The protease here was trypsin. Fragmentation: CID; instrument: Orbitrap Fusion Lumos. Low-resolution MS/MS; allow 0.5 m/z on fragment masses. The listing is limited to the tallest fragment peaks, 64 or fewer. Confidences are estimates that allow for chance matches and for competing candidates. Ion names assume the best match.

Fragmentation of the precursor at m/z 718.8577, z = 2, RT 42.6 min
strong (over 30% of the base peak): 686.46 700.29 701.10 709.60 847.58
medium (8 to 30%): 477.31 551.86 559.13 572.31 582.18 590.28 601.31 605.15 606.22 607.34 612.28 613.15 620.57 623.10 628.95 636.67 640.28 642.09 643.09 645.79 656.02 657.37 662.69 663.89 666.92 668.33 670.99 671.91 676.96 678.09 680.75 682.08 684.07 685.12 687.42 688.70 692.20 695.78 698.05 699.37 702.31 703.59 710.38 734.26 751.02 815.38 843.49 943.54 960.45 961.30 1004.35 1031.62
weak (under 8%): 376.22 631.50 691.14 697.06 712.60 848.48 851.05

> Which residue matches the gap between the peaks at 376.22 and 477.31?
Measured gap 101.09 versus residue mass 101.05: a match to threonine (T).

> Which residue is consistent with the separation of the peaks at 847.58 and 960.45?
The separation is 112.87, consistent with leucine or isoleucine (L/I) at residue mass 113.08.

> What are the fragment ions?
- 734.26: y7
- 847.58: y8
- 960.45: y9
- 376.22: b3
- 477.31: b4
- 590.28: b5
- 703.59: b6
- 572.31: b5-H2O
- 709.60: precursor-H2O(2+)
- 848.48: y8 iso1
- 961.30: y9 iso1

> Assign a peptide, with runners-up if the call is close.
1. M[Oxidation]DLTILQSGTDAR: 99%

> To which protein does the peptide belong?
Peptide ABC transporter substrate-binding protein (oppA_5, A0A4U9RLL0, Hathewaya histolytica), residues 399 to 411.